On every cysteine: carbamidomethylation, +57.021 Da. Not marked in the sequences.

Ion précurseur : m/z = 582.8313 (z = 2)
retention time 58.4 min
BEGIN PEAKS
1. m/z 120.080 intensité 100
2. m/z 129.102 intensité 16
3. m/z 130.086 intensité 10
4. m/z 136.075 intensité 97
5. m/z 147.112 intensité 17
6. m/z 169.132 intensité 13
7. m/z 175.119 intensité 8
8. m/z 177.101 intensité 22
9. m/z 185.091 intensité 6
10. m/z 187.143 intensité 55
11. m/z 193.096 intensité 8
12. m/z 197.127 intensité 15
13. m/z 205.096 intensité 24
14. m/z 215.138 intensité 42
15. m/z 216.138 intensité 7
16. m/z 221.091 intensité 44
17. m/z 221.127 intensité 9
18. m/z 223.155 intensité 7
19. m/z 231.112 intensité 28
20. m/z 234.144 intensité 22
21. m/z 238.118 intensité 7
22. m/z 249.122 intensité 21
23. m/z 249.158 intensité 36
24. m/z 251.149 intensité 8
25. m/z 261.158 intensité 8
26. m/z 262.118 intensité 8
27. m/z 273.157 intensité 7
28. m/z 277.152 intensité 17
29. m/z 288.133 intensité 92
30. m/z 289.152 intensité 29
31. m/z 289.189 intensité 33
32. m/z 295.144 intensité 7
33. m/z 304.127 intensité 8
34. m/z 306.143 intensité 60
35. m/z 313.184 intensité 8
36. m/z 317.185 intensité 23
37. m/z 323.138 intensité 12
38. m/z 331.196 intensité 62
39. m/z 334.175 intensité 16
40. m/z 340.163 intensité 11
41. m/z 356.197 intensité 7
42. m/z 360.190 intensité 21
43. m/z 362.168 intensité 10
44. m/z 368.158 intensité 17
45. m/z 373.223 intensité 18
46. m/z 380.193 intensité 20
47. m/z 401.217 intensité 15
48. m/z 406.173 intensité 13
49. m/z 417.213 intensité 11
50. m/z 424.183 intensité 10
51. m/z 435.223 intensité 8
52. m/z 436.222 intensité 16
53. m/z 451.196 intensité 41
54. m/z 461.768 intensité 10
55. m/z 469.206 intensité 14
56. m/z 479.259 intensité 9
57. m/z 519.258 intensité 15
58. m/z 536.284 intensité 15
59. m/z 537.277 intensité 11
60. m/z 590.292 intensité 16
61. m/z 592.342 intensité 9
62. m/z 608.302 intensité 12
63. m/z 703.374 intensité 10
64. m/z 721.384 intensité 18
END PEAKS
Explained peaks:
m/z 129.102: y1-H2O
m/z 130.086: y1-NH3
m/z 147.112: y1
m/z 215.138: a2
m/z 234.144: y2
m/z 313.184: y3-H2O
m/z 331.196: y3
m/z 380.193: b3
m/z 461.768: y8^2+
m/z 590.292: b5-H2O
m/z 608.302: b5
m/z 703.374: b6-H2O
m/z 721.384: b6
Best match: ELHIN[Deamidated]LIPSK
How sure: 98%
Next best: none close
Modifications: deamidation on N5
Chemical formula: C53H89N13O16
Explained intensity: 19%
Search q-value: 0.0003
Protein match: Heat shock protein HSP 90-alpha (Hsp90aa1, P07901)
Protein positions: 75-84
Taxon: Mus musculus
Precursor neutral mass: 1163.648 Da
Order not fixed by the main ion series: E1-L2, I4-N5

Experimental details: Taxon: Mus musculus. Recorded for this sample: material: male germ cells; fraction: fraction 2. Protein cleavage by trypsin. These are HCD spectra acquired on Q Exactive HF.